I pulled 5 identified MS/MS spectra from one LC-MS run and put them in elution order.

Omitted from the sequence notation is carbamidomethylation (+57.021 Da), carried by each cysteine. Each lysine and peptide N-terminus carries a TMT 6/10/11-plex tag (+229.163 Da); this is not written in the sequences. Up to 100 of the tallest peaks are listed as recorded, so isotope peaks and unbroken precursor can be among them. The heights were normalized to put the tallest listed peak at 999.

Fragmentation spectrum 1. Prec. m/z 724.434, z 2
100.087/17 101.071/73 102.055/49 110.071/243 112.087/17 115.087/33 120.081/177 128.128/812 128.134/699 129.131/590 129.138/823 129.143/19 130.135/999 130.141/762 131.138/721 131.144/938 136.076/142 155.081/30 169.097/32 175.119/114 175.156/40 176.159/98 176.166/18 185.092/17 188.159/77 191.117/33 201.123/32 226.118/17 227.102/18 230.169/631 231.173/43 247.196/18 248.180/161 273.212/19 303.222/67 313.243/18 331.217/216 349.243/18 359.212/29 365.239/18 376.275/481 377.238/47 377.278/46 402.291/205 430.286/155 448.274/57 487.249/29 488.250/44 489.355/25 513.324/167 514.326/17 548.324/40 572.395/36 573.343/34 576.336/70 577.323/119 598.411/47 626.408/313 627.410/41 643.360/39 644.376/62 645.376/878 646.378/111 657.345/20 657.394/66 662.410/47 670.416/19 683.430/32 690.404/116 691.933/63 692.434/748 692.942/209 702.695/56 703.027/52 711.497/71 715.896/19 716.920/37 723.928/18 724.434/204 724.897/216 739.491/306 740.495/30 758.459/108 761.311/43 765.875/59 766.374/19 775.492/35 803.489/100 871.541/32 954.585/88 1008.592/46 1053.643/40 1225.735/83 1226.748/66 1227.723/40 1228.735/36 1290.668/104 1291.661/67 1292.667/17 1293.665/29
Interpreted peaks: 376.275: y1 +K, 548.324: y3 +GD, 645.376: y4 +P, 758.459: y5 +I, 871.541: y6 +L, 331.217: b1 +T, 430.286: b2 +V, 577.323: b3 +M[+15.9949], 690.404: b4 +L, 803.489: b5 +I, 954.585: y7-64, 1053.643: y8-64, 513.324: b3-64, 626.408: b4-64, 739.491: b5-64, 1008.592: b8-64, 303.222: a1, 402.291: a2, 662.410: a4, 775.492: a5, 692.434: prec-64^2+, 724.434: prec^2+, 230.169: intact tag, 128.128: reporter ion, 128.134: reporter ion, 129.131: reporter ion, 129.138: reporter ion, 129.143: reporter ion, 130.135: reporter ion, 130.141: reporter ion, 131.138: reporter ion, 131.144: reporter ion, 231.173: intact tag 13C, 377.278: y1 13C, 514.326: b3-64 13C, 627.410: b4-64 13C, 646.378: y4 13C, 692.942: prec-64^2+ 13C, 740.495: b5-64 13C
Top hit: TVM[+15.9949]LIPGDK (very strong, 99%)
Source protein: BRCA2 and CDKN1A-interacting protein (BCCIP, Q9P287); Organism: Homo sapiens; Neutral mass: 1446.853 Da

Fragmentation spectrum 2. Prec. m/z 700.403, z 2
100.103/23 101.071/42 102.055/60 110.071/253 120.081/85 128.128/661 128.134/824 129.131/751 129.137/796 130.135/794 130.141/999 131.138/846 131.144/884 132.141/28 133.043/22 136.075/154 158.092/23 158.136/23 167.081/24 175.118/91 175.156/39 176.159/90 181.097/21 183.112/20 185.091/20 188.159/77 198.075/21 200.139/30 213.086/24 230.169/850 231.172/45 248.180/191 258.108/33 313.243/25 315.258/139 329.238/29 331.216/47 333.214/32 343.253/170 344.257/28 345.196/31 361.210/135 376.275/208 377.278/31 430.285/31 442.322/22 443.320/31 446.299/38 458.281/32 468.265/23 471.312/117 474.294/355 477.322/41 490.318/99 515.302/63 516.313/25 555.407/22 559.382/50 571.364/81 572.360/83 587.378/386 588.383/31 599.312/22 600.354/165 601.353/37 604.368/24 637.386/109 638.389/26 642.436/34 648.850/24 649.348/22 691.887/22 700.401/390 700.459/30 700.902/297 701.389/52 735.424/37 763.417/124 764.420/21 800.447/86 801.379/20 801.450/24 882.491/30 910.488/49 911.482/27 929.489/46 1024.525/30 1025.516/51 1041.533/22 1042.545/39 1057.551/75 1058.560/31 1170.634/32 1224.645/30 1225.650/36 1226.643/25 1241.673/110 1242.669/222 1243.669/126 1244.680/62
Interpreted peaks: 376.275: y1 +K, 490.318: y2 +N, 637.386: y3 +F, 800.447: y4 +Y, 929.489: y5 +E, 1057.551: y6 +Q, 343.253: b1 +L, 471.312: b2 +Q, 600.354: b3 +E, 763.417: b4 +Y, 910.488: b5 +F, 1024.525: b6 +N, 315.258: a1, 443.320: a2, 572.360: a3, 735.424: a4, 882.491: a5, 691.887: prec-17^2+, 700.401: prec^2+, 101.071: Imm-Q, 102.055: Imm-E, 120.081: Imm-F, 136.075: Imm-Y, 230.169: intact tag, 128.128: reporter ion, 128.134: reporter ion, 129.131: reporter ion, 129.137: reporter ion, 130.135: reporter ion, 130.141: reporter ion, 131.138: reporter ion, 131.144: reporter ion, 132.141: reporter ion 13C, 231.172: intact tag 13C, 344.257: b1 13C, 377.278: y1 13C, 601.353: b3 13C, 638.389: y3 13C, 700.902: prec^2+ 13C, 764.420: b4 13C, 801.450: y4 13C, 1058.560: y6 13C
Top hit: LQEYFNK (very strong, 99%)
Source protein: Unconventional myosin-X (MYO10, Q9HD67); Organism: Homo sapiens; Neutral mass: 1398.791 Da

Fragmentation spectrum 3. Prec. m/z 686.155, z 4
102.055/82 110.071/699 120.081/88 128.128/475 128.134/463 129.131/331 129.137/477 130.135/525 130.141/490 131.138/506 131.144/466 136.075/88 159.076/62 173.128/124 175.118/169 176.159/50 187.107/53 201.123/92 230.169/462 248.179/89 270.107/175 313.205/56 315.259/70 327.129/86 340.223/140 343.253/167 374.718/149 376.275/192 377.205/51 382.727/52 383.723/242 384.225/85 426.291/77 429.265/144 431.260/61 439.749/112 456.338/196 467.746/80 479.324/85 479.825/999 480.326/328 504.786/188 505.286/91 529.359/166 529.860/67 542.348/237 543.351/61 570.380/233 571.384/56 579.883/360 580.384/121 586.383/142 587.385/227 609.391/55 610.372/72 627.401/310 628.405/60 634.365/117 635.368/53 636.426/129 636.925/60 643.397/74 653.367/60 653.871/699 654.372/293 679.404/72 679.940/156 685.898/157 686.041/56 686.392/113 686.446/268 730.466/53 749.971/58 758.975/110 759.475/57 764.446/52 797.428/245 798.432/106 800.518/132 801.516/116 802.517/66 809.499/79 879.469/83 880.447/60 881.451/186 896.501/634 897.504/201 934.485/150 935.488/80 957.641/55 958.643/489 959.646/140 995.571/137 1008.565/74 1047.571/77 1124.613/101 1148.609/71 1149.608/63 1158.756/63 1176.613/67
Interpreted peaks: 376.275: y1 +K, 958.643: y4 +PQK, 479.825: y4^2+, 529.359: y5^2+ +V, 1158.756: y6 +T, 579.883: y6^2+, 636.426: y7^2+ +I, 679.940: y8^2+ +S, 730.466: y9^2+ +T, 758.975: y10^2+ +G, 809.499: y11^2+ +T, 343.253: b1 +L, 456.338: b2 +L, 570.380: b3 +N, 627.401: b4 +G, 896.501: b7 +PGD, 995.571: b8 +V, 1124.613: b9 +E, 749.971: y10-18^2+, 609.391: b4-18, 610.372: b4-17, 764.446: b6-17, 879.469: b7-17, 315.259: a1, 159.076: int(TG), 173.128: int(SI-28), 201.123: int(SI), 270.107: int(PGD), 327.129: int(GPGD), 102.055: Imm-E, 230.169: intact tag, 128.128: reporter ion, 128.134: reporter ion, 129.131: reporter ion, 129.137: reporter ion, 130.135: reporter ion, 130.141: reporter ion, 131.138: reporter ion, 131.144: reporter ion, 480.326: y4^2+ 13C, 529.860: y5^2+ 13C, 571.384: b3 13C, 580.384: y6^2+ 13C, 628.405: b4 13C, 636.925: y7^2+ 13C, 759.475: y10^2+ 13C, 897.504: b7 13C, 959.646: y4 13C
Top hit: LLNGPGDVETGTSITVPQKK (very strong, 99%)
Source protein: Putative divalent cation/proton antiporter TMEM165 (TMEM165, Q9HC07); Organism: Homo sapiens; Neutral mass: 2740.591 Da

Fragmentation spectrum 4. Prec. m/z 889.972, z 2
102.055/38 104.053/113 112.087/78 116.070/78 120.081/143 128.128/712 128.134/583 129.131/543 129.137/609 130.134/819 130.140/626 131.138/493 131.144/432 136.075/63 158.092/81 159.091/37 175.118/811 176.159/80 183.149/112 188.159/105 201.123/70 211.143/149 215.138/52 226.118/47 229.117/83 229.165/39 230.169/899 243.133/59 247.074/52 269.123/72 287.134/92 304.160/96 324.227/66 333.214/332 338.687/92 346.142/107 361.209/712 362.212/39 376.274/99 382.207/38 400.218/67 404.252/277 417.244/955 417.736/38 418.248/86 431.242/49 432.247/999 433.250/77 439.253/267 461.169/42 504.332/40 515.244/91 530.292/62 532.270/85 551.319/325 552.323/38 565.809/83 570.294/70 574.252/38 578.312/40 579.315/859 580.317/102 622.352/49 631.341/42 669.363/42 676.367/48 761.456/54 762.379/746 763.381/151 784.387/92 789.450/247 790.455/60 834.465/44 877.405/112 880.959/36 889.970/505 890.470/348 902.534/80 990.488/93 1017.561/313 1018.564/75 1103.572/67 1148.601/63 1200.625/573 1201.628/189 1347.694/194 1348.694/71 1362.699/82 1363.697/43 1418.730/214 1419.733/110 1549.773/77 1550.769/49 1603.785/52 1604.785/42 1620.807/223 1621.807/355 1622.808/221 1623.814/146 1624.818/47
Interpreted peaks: 175.118: y1 +R, 304.160: y2 +E, 417.244: y3 +L, 532.270: y4 +D, 631.341: y5 +V, 762.379: y6 +M, 877.405: y7 +D, 990.488: y8 +L, 1103.572: y9 +L, 1200.625: y10 +P, 1347.694: y11 +F, 1418.730: y12 +A, 361.209: b1 +M, 432.247: b2 +A, 579.315: b3 +F, 676.367: b4 +P, 789.450: b5 +L, 902.534: b6 +L, 1017.561: b7 +D, 1148.601: b8 +M, 1362.699: b10 +VD, 158.092: y1-17, 287.134: y2-17, 400.218: y3-17, 515.244: y4-17, 333.214: a1, 404.252: a2, 551.319: a3, 761.456: a5, 880.959: prec-18^2+, 889.970: prec^2+, 183.149: int(PL-28), 201.123: int(LD-28), 211.143: int(PL), 215.138: int(LE-28), 229.117: int(LD), 243.133: int(LE), 247.074: int(DM), 324.227: int(PLL), 346.142: int(DMV), 439.253: int(PLLD), 461.169: int(DMVD), 570.294: int(PLLDM), 669.363: int(PLLDMV), 102.055: Imm-E, 104.053: Imm-M, 112.087: Imm-R-17, 120.081: Imm-F, 230.169: intact tag, 128.128: reporter ion, 128.134: reporter ion, 129.131: reporter ion, 129.137: reporter ion, 130.134: reporter ion, 130.140: reporter ion, 131.138: reporter ion, 131.144: reporter ion, 362.212: b1 13C, 418.248: y3 13C, 433.250: b2 13C, 552.323: a3 13C, 580.317: b3 13C, 763.381: y6 13C, 790.455: b5 13C, 890.470: prec^2+ 13C, 1018.564: b7 13C, 1201.628: y10 13C, 1348.694: y11 13C, 1363.697: b10 13C, 1419.733: y12 13C
Top hit: MAFPLLDMVDLER (very strong, 99%)
Source protein: Haloacid dehalogenase-like hydrolase domain-containing 5 (HDHD5, Q9BXW7); Organism: Homo sapiens; Neutral mass: 1777.929 Da

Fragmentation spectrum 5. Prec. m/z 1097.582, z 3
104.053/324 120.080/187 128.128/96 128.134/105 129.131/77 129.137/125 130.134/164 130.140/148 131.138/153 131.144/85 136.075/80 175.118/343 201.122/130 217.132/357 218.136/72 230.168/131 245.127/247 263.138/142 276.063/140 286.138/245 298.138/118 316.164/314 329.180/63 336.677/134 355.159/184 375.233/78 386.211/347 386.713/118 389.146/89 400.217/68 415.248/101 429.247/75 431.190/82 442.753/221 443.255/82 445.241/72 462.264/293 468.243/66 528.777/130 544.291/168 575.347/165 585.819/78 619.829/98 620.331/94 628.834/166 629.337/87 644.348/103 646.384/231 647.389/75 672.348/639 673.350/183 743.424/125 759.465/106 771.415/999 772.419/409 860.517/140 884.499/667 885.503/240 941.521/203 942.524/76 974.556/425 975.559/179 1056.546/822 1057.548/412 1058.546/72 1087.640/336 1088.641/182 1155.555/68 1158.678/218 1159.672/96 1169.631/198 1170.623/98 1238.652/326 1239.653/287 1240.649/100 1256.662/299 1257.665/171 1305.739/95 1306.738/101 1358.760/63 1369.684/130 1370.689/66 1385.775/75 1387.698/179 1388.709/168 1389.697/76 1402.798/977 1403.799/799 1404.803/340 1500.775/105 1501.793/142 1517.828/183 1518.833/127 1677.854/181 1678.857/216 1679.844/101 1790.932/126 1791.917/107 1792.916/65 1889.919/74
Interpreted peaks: 175.118: y1 +R, 375.233: y3 +TV, 462.264: y4 +S, 575.347: y5 +L, 646.384: y6 +A, 759.465: y7 +L, 860.517: y8 +T, 974.556: y9 +N, 1087.640: y10 +I, 1158.678: y11 +A, 1305.739: y12 +F, 1402.798: y13 +P, 1517.828: y14 +D, 1677.854: y15 +C, 1790.932: y16 +L, 415.248: b2 +GQ, 544.291: b3 +E, 672.348: b4 +Q, 771.415: b5 +V, 884.499: b6 +L, 941.521: b7 +G, 1056.546: b8 +D, 1169.631: b9 +L, 1256.662: b10 +S, 1387.698: b11 +M, 1500.775: b12 +I, 445.241: y4-17, 1385.775: y13-17, 1238.652: b10-18, 1369.684: b11-18, 644.348: a4, 743.424: a5, 201.122: int(LS), 217.132: int(PF-28), 245.127: int(PF), 276.063: int(CD), 286.138: int(LGD), 316.164: int(PFA), 329.180: int(INT), 389.146: int(LCD), 400.217: int(AINT), 429.247: int(PFAI), 431.190: int(DPFA), 104.053: Imm-M, 120.080: Imm-F, 230.168: intact tag, 128.128: reporter ion, 128.134: reporter ion, 129.131: reporter ion, 129.137: reporter ion, 130.134: reporter ion, 130.140: reporter ion, 131.138: reporter ion, 131.144: reporter ion, 218.136: int(PF-28) 13C, 647.389: y6 13C, 673.350: b4 13C, 772.419: b5 13C, 885.503: b6 13C, 942.524: b7 13C, 975.559: y9 13C, 1057.548: b8 13C, 1058.546: b8 13C2, 1088.641: y10 13C, 1159.672: y11 13C, 1239.653: b10-18 13C, 1240.649: b10-18 13C2, 1257.665: b10 13C, 1306.738: y12 13C, 1370.689: b11-18 13C, 1388.709: b11 13C, 1403.799: y13 13C, 1404.803: y13 13C2, 1518.833: y14 13C, 1678.857: y15 13C
Top hit: GQEQVLGDLSMILCDPFAINTLALSTVR (very strong, 99%)
Source protein: Negative elongation factor B (NELFB, Q8WX92); Organism: Homo sapiens; Neutral mass: 3289.724 Da

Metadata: Species sampled: Homo sapiens. Protease: trypsin. Instrument used: Q Exactive. Fragmentation used: HCD.